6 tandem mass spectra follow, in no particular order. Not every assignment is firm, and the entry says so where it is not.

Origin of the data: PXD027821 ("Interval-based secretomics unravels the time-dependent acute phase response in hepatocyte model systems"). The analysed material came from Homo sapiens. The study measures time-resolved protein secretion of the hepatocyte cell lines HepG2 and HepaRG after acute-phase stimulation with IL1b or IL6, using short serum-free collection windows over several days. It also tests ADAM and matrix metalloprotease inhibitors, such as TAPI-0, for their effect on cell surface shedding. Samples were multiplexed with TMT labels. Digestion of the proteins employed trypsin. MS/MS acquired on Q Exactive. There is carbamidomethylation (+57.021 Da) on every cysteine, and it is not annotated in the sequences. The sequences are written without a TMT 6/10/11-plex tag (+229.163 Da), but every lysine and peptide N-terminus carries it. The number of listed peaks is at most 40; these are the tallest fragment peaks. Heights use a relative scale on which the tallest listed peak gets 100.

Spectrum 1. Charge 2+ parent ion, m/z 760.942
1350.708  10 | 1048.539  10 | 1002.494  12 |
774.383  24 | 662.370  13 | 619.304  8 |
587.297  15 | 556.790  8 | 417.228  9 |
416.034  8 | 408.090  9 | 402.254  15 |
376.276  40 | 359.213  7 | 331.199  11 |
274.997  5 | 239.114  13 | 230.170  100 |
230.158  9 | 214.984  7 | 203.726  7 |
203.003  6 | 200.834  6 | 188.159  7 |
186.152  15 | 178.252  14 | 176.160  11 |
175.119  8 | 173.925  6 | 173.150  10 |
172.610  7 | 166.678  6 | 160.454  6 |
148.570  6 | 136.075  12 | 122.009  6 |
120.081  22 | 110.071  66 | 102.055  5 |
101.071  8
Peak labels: -
Candidate: no reliable match

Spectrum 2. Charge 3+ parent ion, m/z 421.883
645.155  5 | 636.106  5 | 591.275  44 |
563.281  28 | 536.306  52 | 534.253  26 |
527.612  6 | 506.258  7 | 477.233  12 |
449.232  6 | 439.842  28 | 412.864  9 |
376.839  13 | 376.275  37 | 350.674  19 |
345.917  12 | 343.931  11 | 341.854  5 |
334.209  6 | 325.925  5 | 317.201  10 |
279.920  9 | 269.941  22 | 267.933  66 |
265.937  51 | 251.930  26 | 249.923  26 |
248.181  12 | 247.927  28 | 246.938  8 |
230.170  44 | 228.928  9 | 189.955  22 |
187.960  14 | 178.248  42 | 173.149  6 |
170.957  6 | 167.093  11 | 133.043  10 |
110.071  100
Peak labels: imm. H at 110.071, imm. C(cam) at 133.043, intact tag at 230.170, b1 at 317.201, y1 at 376.275, a2 at 449.232, b2 at 477.233, a3 at 506.258, b3 at 534.253, y2 at 536.306, a4 at 563.281, b4 at 591.275
Candidate: SCGGHCK
Estimated confidence: strong
Next best: nothing close
Formula: C45[13C]8H88N14[15N]2O15S2
Matched intensity: 44%
Cleavages seen: 6 of 6
Order not shown by the fragments: none

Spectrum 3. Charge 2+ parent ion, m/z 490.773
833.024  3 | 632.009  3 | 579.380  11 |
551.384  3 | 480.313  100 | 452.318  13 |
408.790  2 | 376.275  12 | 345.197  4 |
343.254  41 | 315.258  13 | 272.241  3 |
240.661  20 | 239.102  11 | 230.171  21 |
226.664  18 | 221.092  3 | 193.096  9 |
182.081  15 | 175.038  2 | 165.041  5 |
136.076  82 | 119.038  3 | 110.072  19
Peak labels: -
Candidate: unidentified

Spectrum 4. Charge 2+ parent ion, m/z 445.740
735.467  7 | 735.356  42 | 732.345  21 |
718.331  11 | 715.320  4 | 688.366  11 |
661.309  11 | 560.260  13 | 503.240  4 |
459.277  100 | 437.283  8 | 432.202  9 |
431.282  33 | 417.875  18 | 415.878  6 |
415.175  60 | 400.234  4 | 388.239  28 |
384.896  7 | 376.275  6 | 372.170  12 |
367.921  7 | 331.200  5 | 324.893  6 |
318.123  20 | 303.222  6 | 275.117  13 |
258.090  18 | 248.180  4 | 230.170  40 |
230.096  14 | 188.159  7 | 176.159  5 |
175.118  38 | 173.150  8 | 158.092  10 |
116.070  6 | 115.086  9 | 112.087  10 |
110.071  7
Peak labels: -
Candidate: no peptide assigned

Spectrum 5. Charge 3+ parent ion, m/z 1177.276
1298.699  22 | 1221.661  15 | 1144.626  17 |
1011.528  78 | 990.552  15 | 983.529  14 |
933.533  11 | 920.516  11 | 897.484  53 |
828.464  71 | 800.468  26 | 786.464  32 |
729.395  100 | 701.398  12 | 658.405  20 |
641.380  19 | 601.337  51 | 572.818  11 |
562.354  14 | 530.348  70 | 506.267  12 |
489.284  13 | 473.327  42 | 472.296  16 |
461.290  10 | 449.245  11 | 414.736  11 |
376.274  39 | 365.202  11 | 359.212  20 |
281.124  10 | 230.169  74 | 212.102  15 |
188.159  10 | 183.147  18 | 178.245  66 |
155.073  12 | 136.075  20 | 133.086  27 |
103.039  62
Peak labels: -
Candidate: no peptide assigned

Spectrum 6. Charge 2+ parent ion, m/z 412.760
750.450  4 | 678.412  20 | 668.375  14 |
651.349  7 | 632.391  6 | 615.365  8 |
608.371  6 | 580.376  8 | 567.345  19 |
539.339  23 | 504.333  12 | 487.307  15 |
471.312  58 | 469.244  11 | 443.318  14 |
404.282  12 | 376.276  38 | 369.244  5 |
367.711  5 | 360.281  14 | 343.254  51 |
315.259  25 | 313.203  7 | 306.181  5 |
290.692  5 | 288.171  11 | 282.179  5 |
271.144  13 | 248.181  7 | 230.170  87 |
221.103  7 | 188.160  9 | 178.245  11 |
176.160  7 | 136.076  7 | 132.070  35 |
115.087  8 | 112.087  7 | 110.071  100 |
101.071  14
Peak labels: -
Candidate: no peptide assigned